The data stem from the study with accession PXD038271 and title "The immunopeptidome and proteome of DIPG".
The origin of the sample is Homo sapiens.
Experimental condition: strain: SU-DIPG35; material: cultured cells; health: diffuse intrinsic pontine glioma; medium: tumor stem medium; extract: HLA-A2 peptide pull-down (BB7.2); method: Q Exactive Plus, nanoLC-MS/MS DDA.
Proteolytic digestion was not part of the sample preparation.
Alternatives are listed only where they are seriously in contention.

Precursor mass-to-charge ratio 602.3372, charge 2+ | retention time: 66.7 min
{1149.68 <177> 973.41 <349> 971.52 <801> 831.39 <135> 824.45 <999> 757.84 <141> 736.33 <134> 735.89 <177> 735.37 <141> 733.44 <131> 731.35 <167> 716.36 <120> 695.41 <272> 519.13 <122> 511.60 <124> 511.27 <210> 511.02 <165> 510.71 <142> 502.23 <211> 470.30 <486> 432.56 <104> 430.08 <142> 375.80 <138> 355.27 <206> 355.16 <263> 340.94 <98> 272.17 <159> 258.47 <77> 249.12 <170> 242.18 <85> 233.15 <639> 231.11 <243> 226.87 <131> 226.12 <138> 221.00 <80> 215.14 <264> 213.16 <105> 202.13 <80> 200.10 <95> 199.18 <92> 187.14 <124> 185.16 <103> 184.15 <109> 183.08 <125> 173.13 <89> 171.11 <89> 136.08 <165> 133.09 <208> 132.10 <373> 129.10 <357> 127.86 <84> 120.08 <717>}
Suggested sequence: KLLDPQEFTL
P(correct): 0.99
Could also be: none
Elemental formula: C56H90N12O17; Precursor error: +4.3 ppm; Matched intensity: 44%; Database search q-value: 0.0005; Protein: Tenascin (TNC, P24821)
Assigned peaks:
132.10 → y1
233.15 → y2
242.18 → b2
355.27 → b3
470.30 → b4
695.41 → b6
824.45 → b7
971.52 → b8
215.14 → y2-H2O
716.36 → y6-H2O
831.39 → y7-H2O
355.16 → int PQE
502.23 → int PQEF